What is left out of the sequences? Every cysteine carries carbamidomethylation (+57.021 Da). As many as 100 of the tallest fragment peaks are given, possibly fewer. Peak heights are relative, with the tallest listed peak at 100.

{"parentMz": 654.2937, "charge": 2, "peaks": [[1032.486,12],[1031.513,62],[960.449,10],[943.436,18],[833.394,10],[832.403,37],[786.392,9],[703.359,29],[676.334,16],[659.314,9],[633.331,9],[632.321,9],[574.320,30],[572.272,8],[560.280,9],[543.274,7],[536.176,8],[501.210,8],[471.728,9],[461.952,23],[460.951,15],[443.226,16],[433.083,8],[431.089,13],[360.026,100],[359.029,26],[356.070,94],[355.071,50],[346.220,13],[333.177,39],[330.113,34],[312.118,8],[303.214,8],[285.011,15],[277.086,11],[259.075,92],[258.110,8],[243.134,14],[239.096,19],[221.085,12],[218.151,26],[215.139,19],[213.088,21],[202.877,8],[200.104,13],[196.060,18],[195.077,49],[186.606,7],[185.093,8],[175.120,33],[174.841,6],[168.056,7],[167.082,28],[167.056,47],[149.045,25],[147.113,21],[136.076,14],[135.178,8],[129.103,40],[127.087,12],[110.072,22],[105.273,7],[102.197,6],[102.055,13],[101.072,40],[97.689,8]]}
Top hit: EM(+15.99)AQEELQDAK
Match confidence: 99%
Molecular formula: C52H86N14O23S | Calculated monoisotopic mass: 1306.5711 Da | Share of listed intensity explained: 38% | Bonds covered: 8 of 10 | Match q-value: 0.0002 | Protein match: Peptide chain release factor 1 (prfA, A0AB37VKP7) | Protein's organism: Enterobacter cloacae | Measured neutral mass: 1306.573 Da
Marked peaks: 147.113 (y1); 218.151 (y2); 333.177 (y3); 574.320 (y5); 703.359 (y6); 832.403 (y7); 960.449 (y8); 1031.513 (y9); 277.086 (b2); 129.103 (y1-H2O); 443.226 (y4-H2O); 943.436 (y8-NH3); 471.728 (y8-H2O++); 213.088 (b2-CH4SO); 259.075 (b2-H2O); 330.113 (b3-H2O); 102.055 (a1); 101.072 (imm. Q)

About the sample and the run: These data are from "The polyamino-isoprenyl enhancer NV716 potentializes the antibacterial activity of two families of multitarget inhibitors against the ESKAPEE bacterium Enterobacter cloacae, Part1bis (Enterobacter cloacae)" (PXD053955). Sample from Enterobacter cloacae. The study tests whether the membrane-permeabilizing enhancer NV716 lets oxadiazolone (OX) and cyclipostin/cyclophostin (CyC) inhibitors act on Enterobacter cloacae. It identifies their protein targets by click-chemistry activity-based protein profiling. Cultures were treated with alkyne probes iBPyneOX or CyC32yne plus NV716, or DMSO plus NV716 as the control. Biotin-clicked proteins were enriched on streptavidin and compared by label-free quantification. Sample details: strain: ATCC 23355; material: cell lysate; extract: streptavidin enrichment of click-labelled proteins. The proteins were cleaved with trypsin. Data acquired on Q Exactive Plus. These are deconvoluted peaks, so an ion of higher charge, the precursor included, can appear at its 1+ m/z.